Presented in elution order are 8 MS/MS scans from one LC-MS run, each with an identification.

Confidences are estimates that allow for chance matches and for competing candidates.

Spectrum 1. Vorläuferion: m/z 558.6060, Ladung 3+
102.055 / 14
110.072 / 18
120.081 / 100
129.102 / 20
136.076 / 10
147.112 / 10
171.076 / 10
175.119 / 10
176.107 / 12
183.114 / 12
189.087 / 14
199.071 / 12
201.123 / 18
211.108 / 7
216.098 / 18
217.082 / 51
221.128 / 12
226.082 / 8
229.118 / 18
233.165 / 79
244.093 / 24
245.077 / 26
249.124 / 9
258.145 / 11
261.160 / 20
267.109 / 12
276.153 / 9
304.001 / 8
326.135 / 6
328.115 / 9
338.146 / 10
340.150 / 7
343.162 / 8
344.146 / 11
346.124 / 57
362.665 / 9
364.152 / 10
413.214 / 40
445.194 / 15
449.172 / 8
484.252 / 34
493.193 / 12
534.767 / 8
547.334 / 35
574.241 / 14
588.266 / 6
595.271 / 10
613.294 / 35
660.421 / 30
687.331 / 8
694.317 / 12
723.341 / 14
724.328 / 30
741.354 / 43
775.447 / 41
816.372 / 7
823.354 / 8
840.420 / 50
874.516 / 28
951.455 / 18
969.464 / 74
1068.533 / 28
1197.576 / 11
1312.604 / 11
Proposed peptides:
* IFTDEVEVQEAHEK [near certain, 99%]
Formula: C73H112N18O27 | Backbone bonds with an ion: 12 of 13
Peak labels: F immonium = 120.081, a2 = 233.165, y8 = 969.464, int. TDE = 346.124, int. TD = 217.082, y7 = 840.420, y6 = 741.354, y3 = 413.214, y5 = 613.294, y4 = 484.252, y6-NH3 = 724.328, y9 = 1068.533, int. DE = 245.077, y1-H2O = 129.102, b2 = 261.160, y8-H2O = 951.455, int. EV = 229.118, H immonium = 110.072, int. EV-CO = 201.123, int. TDEV = 445.194, y6-H2O = 723.341, int. TD-CO = 189.087, E immonium = 102.055, int. HE = 267.109, int. FT-CO = 221.128, int. TD-H2O = 199.071, int. FTDE = 493.193, y11 = 1312.604, y2-H2O = 258.145, y10 = 1197.576, int. DEV = 344.146, int. EAH = 338.146, y1 = 147.112, int. FTD = 364.152, int. TDE-H2O = 328.115, int. FT = 249.124, y2 = 276.153, y6-NH3++ = 362.665, b6-H2O = 687.331, y9++ = 534.767, b7-H2O = 816.372, int. EV-H2O = 211.108, int. DEV-H2O = 326.135, b5-H2O = 588.266

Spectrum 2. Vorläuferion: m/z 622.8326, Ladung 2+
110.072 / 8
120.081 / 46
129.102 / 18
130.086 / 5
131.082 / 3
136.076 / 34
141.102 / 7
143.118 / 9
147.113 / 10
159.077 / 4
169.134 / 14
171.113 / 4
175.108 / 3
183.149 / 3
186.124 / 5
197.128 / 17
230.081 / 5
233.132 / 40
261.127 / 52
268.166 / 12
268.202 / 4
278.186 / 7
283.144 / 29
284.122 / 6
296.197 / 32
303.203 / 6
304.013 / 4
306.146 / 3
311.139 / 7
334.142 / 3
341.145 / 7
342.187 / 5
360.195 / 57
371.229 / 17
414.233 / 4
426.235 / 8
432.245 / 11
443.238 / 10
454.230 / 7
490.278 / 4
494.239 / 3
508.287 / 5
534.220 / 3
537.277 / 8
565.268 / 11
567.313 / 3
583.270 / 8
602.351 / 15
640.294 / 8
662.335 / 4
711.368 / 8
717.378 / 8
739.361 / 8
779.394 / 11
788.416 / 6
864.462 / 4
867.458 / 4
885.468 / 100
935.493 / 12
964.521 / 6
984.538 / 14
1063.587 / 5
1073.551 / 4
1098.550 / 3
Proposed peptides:
* M[Oxidation]LVPADGIEGVK [near certain, 99%]
Formula: C54H93N13O18S | Backbone bonds with an ion: 8 of 11 | Species: Helicobacter cinaedi
Peak labels: y9 = 885.468, b3 = 360.195, b2 = 261.127, a2 = 233.132, b3-CH4SO = 296.197, y1-H2O = 129.102, b2-CH4SO = 197.128, y6 = 602.351, y10 = 984.538, int. VPA = 268.166, y4 = 432.245, y1 = 147.113, y9++ = 443.238, int. GI-CO = 143.118, int. PADGIE = 583.270, y7 = 717.378, int. PADG = 341.145, int. PADGI = 454.230, y8 = 788.416, int. PAD = 284.122, y3 = 303.203, b3-H2O = 342.187, y1-NH3 = 130.086, int. GI = 171.113, y4-H2O = 414.233, y9-H2O = 867.458, b11 = 1098.550

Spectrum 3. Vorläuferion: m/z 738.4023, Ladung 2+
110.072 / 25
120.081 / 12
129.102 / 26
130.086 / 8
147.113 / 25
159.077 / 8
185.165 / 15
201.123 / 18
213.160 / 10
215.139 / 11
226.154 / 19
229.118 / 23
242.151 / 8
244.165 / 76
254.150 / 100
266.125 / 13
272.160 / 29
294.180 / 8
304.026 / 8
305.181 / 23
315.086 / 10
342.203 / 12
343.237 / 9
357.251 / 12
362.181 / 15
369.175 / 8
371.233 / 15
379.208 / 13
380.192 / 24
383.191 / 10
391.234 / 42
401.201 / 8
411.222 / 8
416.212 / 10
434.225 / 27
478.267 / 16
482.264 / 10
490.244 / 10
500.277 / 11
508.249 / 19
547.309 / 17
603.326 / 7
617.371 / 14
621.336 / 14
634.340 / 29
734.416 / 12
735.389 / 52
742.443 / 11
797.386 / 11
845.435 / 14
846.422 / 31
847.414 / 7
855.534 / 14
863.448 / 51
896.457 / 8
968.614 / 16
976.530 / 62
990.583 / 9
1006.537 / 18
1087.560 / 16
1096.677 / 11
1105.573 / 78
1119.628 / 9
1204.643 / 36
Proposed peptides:
* ASIVEIQTSIESAK [near certain, 99%]
Formula: C63H110N16O24 | Backbone bonds with an ion: 11 of 13 | Species: Helicobacter cinaedi
Peak labels: b3-H2O = 254.150, y10 = 1105.573, a3 = 244.165, y9 = 976.530, y7 = 735.389, y8 = 863.448, y11 = 1204.643, y8-NH3 = 846.422, b3 = 272.160, y6 = 634.340, y4 = 434.225, y1-H2O = 129.102, y1 = 147.113, int. VE = 229.118, y3 = 305.181, y2-NH3 = 201.123, y5 = 547.309, y10-H2O = 1087.560, b4 = 371.233, int. IV-CO = 185.165, y8-H2O = 845.435, int. IVE = 342.203, b5 = 500.277, int. IV = 213.160, y4-H2O = 416.212, b5-H2O = 482.264, a4 = 343.237, y1-NH3 = 130.086, int. IESA = 401.201, int. IQ = 242.151, b2 = 159.077
Looks chimeric with: EIHQILSQGLLPK [z=2] - y3 = 357.251, b3 = 380.192, b4 = 508.249, b5 = 621.336, b6 = 734.416, y7 = 742.443, y8 = 855.534, y9 = 968.614, b9 = 1006.537, y10 = 1096.677

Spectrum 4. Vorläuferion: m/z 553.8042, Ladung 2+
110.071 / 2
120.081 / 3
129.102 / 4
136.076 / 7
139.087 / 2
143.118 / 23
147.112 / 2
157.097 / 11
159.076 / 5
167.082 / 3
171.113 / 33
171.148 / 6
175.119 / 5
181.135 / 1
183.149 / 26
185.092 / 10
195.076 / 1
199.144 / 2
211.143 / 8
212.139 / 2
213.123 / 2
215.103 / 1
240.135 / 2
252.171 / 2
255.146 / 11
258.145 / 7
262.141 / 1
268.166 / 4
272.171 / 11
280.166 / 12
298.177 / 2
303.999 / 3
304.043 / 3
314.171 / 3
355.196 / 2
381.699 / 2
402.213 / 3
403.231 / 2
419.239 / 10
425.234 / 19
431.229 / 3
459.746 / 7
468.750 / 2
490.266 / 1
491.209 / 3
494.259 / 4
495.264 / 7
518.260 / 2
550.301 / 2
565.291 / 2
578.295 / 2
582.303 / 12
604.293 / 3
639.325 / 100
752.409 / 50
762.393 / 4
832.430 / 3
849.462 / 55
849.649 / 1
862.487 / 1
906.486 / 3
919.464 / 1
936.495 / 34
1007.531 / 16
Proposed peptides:
* VASPLGYFPR [near certain, 99%]
Formula: C53H79N13O13 | Backbone bonds with an ion: 9 of 9 | Species: Helicobacter cinaedi
Peak labels: y5 = 639.325, y7 = 849.462, y6 = 752.409, y8 = 936.495, b2 = 171.113, int. PL-CO = 183.149, a2 = 143.118, y7++ = 425.234, y9 = 1007.531, int. SPL-H2O = 280.166, y4 = 582.303, y2-NH3 = 255.146, int. SP-CO = 157.097, y2 = 272.171, int. SP = 185.092, y3 = 419.239, int. PL = 211.143, b3 = 258.145, y8-H2O++ = 459.746, y9-H2O++ = 495.264, Y immonium = 136.076, y1 = 175.119, int. AS = 159.076, int. PLG = 268.166, y3-NH3 = 402.213, int. SP-H2O = 167.082, F immonium = 120.081, int. PLGY = 431.229, y7-NH3 = 832.430, int. PLGYF = 578.295, y8++ = 468.750, int. SPL = 298.177, b4 = 355.196, b3-H2O = 240.135, y8-NH3 = 919.464

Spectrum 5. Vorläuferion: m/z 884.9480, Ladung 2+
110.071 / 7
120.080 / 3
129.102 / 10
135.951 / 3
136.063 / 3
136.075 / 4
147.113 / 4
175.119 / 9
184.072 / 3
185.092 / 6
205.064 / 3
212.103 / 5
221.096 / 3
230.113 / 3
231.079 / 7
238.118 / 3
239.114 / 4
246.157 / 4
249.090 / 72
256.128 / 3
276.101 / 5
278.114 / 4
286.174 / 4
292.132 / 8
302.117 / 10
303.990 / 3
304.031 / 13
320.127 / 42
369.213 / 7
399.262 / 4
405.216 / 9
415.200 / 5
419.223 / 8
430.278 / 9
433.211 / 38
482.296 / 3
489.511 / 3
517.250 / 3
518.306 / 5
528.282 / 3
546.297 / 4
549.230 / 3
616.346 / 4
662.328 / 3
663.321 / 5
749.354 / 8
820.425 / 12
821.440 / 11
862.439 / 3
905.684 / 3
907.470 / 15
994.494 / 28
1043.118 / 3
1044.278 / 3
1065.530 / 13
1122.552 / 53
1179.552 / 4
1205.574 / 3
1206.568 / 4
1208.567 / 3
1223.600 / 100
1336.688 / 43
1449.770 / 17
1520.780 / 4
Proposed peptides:
* M[Oxidation]TALITGASSGFGEAIAR [near certain, 99%]
Formula: C75H125N21O26S | Backbone bonds with an ion: 13 of 17 | Species: Helicobacter cinaedi
Peak labels: y13 = 1223.600, b2 = 249.090, y12 = 1122.552, y14 = 1336.688, b3 = 320.127, b4 = 433.211, y10 = 994.494, y15 = 1449.770, y9 = 907.470, y11 = 1065.530, y8 = 820.425, b3-H2O = 302.117, y4 = 430.278, a4 = 405.216, y1 = 175.119, a3 = 292.132, b4-CH4SO = 369.213, b2-H2O = 231.079, b2-CH4SO = 185.092, int. TGA-H2O = 212.103, b4-H2O = 415.200, y6 = 616.346, y2 = 246.157, int. TAL = 286.174, int. TALI = 399.262, y13-NH3 = 1206.568, b5 = 546.297, y13-H2O = 1205.574, int. TGA = 230.113, b9 = 862.439, a2 = 221.096, b5-H2O = 528.282, b5-CH4SO = 482.296, b3-CH4SO = 256.128, F immonium = 120.080

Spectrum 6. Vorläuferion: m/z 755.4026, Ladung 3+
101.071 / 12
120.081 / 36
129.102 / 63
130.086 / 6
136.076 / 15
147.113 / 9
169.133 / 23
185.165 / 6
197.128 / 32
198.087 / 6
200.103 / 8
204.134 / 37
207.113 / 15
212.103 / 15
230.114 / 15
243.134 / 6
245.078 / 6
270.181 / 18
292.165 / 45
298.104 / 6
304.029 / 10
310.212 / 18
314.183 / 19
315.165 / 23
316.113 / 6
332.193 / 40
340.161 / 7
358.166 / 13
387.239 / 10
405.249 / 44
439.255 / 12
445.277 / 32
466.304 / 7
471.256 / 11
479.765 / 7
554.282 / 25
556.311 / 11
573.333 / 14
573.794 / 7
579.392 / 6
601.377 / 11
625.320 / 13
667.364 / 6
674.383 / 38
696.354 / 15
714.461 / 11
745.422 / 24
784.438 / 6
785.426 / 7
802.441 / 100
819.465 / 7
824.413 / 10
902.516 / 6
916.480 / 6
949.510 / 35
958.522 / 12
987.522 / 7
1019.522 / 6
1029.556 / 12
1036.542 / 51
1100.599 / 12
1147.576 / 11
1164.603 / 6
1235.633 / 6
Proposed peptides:
* YKIPVIEDAAQSFGATQIQGK [near certain, 99%]
Formula: C102H162N26O32 | Backbone bonds with an ion: 17 of 20 | Species: Helicobacter cinaedi
Peak labels: y8 = 802.441, y1-H2O = 129.102, y10 = 1036.542, b2 = 292.165, b3 = 405.249, y3 = 332.193, y6 = 674.383, y2 = 204.134, F immonium = 120.081, y9 = 949.510, y4 = 445.277, int. PV = 197.128, int. PVIED = 554.282, y7 = 745.422, int. PV-CO = 169.133, y3-NH3 = 315.165, y3-H2O = 314.183, int. IPV = 310.212, int. TQ = 230.114, Y immonium = 136.076, int. TQ-H2O = 212.103, y5 = 573.333, int. PVIEDA = 625.320, b10 = 1100.599, b9 = 1029.556, Q immonium = 101.071, int. PVIE = 439.255, b8 = 958.522, b5 = 601.377, b6 = 714.461, y5-NH3 = 556.311, y11-NH3 = 1147.576, b8-NH3++ = 471.256, b3-H2O = 387.239, y1 = 147.113, int. AQ = 200.103, y11-H2O++ = 573.794, b8++ = 479.765, y11 = 1164.603, int. EDA = 316.113, int. EDA-H2O = 298.104, y8-H2O = 784.438, y1-NH3 = 130.086, int. IE = 243.134, y10-NH3 = 1019.522, int. ED = 245.078, y12 = 1235.633

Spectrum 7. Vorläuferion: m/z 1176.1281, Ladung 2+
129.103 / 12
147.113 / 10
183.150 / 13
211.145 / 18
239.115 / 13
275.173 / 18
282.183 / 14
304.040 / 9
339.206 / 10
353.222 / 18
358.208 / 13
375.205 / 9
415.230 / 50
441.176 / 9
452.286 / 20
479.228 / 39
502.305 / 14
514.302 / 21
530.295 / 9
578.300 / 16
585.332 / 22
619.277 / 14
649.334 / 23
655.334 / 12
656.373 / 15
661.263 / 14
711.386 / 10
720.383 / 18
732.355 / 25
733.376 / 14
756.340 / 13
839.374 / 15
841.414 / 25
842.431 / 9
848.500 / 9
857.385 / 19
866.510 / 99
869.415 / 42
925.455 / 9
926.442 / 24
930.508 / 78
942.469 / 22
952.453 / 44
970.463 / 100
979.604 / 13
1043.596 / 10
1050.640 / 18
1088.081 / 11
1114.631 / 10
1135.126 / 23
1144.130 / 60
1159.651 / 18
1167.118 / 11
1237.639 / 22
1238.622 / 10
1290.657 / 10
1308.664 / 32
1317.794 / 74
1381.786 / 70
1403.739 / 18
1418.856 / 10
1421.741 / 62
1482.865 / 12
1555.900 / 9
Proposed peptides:
* LPVGYSDHTPGIAIPLAAVGM[Oxidation]GAK [near certain, 99%]
Formula: C106H171N27O31S | Backbone bonds with an ion: 14 of 23 | Species: Helicobacter cinaedi
Peak labels: b9 = 970.463, y10-CH4SO = 866.510, y10 = 930.508, y15-CH4SO = 1317.794, y15 = 1381.786, b14 = 1421.741, precursor-CH4SO++ = 1144.130, y5-CH4SO = 415.230, b9-H2O = 952.453, b8 = 869.415, y5 = 479.228, b13 = 1308.664, b7 = 732.355, y7 = 649.334, b12 = 1237.639, a9 = 942.469, y6-CH4SO = 514.302, int. PGIAI = 452.286, int. PLAA = 353.222, b2 = 211.145, b14-H2O = 1403.739, y8 = 720.383, y3 = 275.173, y6 = 578.300, y8-CH4SO = 656.373, a5 = 502.305, int. AIP = 282.183, int. PVGYSD = 619.277, int. HT = 239.115, y4-CH4SO = 358.208, a2 = 183.150, y1-H2O = 129.103, precursor-H2O++ = 1167.118, y1 = 147.113, b14++ = 711.386, y12 = 1114.631, y11 = 1043.596, int. PGIA = 339.206, b13-H2O = 1290.657, int. SDHT = 441.176, b5 = 530.295, y17-CH4SO = 1555.900

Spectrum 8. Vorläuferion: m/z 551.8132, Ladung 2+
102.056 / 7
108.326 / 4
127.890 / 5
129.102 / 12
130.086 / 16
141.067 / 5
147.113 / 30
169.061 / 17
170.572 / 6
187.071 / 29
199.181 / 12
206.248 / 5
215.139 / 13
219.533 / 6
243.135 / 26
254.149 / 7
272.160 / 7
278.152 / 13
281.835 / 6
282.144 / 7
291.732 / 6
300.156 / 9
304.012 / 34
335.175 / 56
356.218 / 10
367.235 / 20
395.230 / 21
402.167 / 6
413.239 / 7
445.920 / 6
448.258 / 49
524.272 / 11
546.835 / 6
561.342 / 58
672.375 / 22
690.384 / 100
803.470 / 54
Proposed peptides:
* EGLLELLGMK [near certain, 99%]
Formula: C49H87N11O15S | Backbone bonds with an ion: 8 of 9
Peak labels: y6 = 690.384, y5 = 561.342, y3 = 335.175, y7 = 803.470, y4 = 448.258, y1 = 147.113, b2 = 187.071, int. LE = 243.135, y6-H2O = 672.375, b4-H2O = 395.230, b2-H2O = 169.061, y1-NH3 = 130.086, int. LE-CO = 215.139, y2 = 278.152, y1-H2O = 129.102, b5-H2O = 524.272, int. LLE = 356.218, b3 = 300.156, b4 = 413.239, b3-H2O = 282.144, a1 = 102.056, a3 = 272.160

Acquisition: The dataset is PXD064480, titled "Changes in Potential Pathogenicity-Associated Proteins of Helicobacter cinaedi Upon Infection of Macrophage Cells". The material is from Helicobacter cinaedi CCUG 18818 = ATCC BAA-847. Experimental condition: strain: ATCC BAA-847. Enzyme used for proteolysis: trypsin. Recorded on Q Exactive HF.